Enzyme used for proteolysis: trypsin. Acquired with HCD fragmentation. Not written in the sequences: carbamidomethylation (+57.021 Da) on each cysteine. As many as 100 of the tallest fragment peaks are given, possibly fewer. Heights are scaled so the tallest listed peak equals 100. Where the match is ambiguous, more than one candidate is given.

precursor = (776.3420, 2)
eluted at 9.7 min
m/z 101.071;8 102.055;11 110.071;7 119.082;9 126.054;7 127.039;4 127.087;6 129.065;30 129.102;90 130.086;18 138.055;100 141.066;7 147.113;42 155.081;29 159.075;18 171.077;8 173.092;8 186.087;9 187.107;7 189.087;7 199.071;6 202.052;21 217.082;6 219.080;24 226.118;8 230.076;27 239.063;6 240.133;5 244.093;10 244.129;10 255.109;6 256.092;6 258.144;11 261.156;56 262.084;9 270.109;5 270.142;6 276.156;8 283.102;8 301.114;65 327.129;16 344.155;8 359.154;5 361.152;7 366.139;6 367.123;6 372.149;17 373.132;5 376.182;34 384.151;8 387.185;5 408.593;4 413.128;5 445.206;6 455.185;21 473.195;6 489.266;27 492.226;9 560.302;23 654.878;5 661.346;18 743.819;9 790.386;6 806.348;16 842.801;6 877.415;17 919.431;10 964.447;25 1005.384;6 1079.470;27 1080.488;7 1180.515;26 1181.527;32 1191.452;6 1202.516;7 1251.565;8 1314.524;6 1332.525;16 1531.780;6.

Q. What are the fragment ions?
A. y_1 +K 147.113, y_2 +N 261.156, y_3 +D 376.182, y_4 +L 489.266, y_5 +A 560.302, y_6 +T 661.346, y_7 +Q[Deamidated] 790.386, y_8 +S 877.415, y_9 +S 964.447, y_10 +D 1079.470, y_11 +T 1180.515, y_12 +A 1251.565, b_2 +AG 129.065, b_3 +G 186.087, b_4 +D 301.114, b_5 +A 372.149, b_6 +T 473.195, y_1-H2O 129.102, y_1-NH3 130.086, y_2-NH3 244.129, y_3-NH3 359.154, b_4-H2O 283.102, b_6-H2O 455.185, a_2 101.071, a_5 344.155, a_6 445.206, int. AT-H2O 155.081, int. AT 173.092, int. TD-CO 189.087, int. TD-H2O 199.071, int. TD 217.082, int. DN 230.076, int. GDA 244.093, y_11 13C 1181.527

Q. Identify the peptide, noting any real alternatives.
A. AGGDATDSSQ[Deamidated]TALDNK
Assignment confidence: 99%

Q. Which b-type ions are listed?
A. b2, b3, b4, b5 and b6.